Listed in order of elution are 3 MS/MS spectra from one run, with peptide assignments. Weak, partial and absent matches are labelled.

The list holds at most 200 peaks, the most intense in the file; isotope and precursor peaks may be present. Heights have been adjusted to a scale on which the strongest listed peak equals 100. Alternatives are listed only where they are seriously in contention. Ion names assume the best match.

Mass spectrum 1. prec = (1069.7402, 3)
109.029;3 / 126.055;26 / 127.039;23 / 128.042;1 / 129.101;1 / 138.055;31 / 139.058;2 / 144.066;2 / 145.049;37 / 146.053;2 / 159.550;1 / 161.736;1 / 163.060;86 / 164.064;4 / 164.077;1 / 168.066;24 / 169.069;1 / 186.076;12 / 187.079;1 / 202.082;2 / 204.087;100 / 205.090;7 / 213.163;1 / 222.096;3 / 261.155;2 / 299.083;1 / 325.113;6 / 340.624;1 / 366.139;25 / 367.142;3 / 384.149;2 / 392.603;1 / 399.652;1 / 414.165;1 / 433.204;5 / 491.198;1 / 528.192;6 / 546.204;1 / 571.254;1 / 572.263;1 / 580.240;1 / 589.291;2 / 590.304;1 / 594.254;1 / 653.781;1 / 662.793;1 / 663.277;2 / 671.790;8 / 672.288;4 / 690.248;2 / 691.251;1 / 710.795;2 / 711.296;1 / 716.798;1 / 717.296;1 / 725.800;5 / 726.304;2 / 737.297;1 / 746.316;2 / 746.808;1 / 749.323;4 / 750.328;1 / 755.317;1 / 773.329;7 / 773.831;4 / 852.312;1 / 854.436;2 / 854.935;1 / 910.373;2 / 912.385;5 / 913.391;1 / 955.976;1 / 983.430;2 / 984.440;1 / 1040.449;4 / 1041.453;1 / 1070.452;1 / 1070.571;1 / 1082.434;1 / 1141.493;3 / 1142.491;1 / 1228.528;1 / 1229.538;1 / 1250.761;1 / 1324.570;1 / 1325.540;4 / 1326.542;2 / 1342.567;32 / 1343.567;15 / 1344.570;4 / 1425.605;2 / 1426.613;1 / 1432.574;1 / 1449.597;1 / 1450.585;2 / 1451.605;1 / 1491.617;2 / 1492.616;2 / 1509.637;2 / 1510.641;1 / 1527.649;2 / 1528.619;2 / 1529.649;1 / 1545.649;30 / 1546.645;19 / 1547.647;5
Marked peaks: 261.155 y2+ +NK, 433.204 y4+ +GD, 589.291 y6+ +GV, 749.323 y7+ +C[Carbamidomethyl], 912.385 y8+ +Y, 983.430 y9+ +A, 1040.449 y10+ +G, 1141.493 y11+ +T, 1228.528 y12+ +S, 202.082 b2+ +NS, 910.373 b9+, 1082.434 b11+ +GD, 129.101 y1-H2O+, 138.055 oxonium HexNAc fragment, 144.066 oxonium HexNAc fragment, 168.066 oxonium HexNAc-2H2O, 186.076 oxonium HexNAc-H2O, 204.087 oxonium HexNAc, 366.139 oxonium HexHexNAc, 528.192 oxonium Hex2HexNAc, 671.790 Y0++, 773.329 Y1++, 1342.567 Y0+, 1545.649 Y1+, 139.058 oxonium HexNAc fragment M+1, 169.069 oxonium HexNAc-2H2O M+1, 187.079 oxonium HexNAc-H2O M+1, 205.090 oxonium HexNAc M+1, 367.142 oxonium HexHexNAc M+1, 672.288 Y0++ M+1, 750.328 y7+ M+1, 773.831 Y1++ M+1, 913.391 y8+ M+1, 984.440 y9+ M+1, 1041.453 y10+ M+1, 1142.491 y11+ M+1, 1229.538 y12+ M+1, 1343.567 Y0+ M+1, 1344.570 Y0+ M+2, 1546.645 Y1+ M+1, 1547.647 Y1+ M+2
Call: N[Glycan:HexNAc2Hex9]STGAYC[Carbamidomethyl]GVGDNK
ID confidence: strong

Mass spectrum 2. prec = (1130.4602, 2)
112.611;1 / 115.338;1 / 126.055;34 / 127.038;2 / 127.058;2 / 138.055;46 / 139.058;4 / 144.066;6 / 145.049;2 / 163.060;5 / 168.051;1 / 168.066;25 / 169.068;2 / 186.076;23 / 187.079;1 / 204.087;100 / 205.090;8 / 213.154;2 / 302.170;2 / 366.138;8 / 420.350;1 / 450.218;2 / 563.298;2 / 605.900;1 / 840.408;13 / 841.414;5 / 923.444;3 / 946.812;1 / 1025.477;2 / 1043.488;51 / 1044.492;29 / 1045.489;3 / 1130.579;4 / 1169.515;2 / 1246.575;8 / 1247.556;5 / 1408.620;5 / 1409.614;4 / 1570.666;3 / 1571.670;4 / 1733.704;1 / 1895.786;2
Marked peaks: 450.218 y4+, 563.298 y5+ +I, 138.055 oxonium HexNAc fragment, 144.066 oxonium HexNAc fragment, 168.066 oxonium HexNAc-2H2O, 186.076 oxonium HexNAc-H2O, 204.087 oxonium HexNAc, 366.138 oxonium HexHexNAc, 840.408 Y0+, 1043.488 Y1+, 1246.575 Y2+, 1408.620 Y3+, 1570.666 Y4+, 139.058 oxonium HexNAc fragment M+1, 169.068 oxonium HexNAc-2H2O M+1, 187.079 oxonium HexNAc-H2O M+1, 205.090 oxonium HexNAc M+1, 841.414 Y0+ M+1, 1044.492 Y1+ M+1, 1045.489 Y1+ M+2, 1409.614 Y3+ M+1, 1571.670 Y4+ M+1
Call: YN[Glycan:HexNAc3Hex5]ISSEK
ID confidence: strong

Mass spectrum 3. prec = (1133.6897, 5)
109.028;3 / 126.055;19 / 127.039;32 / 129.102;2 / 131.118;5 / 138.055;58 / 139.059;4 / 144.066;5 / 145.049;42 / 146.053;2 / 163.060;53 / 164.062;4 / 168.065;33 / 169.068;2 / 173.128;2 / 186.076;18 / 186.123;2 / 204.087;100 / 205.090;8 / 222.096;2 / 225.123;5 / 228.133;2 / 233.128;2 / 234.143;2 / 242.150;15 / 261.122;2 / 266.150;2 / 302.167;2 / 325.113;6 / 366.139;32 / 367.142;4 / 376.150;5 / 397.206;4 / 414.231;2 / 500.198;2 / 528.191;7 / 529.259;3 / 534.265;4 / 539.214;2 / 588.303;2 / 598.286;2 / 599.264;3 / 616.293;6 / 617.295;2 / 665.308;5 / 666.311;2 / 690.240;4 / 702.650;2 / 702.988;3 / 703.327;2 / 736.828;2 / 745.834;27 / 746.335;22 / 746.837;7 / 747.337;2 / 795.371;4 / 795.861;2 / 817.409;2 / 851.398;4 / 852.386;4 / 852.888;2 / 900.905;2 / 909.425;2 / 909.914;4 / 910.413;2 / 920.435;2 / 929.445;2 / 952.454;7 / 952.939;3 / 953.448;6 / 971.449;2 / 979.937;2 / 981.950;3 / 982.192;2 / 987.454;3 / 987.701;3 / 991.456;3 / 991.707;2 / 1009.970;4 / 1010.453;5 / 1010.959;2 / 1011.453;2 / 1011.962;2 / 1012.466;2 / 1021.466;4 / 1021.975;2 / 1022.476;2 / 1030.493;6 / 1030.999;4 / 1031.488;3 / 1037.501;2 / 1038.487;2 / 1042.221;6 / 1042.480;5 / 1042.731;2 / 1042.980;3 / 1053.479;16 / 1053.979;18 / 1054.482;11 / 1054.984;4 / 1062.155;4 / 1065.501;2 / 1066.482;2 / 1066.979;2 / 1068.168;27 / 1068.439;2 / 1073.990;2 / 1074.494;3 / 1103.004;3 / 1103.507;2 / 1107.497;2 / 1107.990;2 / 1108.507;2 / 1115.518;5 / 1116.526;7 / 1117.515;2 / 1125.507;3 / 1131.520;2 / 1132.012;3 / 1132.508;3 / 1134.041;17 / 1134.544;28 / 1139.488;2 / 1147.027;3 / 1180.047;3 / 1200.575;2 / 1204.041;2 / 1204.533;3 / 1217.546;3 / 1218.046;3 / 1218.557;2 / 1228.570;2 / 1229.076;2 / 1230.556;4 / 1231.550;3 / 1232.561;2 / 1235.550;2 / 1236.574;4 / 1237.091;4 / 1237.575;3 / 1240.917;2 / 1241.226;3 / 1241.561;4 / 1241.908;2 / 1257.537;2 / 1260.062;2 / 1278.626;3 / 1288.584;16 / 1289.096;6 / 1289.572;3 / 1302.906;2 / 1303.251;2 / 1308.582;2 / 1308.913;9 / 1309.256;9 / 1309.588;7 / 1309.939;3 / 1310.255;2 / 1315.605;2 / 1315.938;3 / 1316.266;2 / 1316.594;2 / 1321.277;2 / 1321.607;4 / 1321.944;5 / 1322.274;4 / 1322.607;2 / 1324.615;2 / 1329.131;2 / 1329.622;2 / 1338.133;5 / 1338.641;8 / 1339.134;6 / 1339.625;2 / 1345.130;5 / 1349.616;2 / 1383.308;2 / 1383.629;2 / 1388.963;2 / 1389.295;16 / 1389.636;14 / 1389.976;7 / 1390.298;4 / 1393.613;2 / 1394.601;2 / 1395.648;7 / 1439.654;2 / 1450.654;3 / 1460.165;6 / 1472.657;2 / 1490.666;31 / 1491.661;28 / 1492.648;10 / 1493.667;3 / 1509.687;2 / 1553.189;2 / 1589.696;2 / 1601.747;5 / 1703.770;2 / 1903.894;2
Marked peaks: nothing assigned
Call: no peptide assigned

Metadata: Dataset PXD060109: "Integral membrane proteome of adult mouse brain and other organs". The biological material was derived from Mus musculus. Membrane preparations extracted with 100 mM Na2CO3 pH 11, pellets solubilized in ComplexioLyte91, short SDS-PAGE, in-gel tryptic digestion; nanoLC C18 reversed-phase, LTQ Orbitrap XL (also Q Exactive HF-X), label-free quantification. The sample: genotype: wild type; material: kidney; extract: integral membrane fraction (carbonate-extracted); time: adult. The digesting enzyme was trypsin.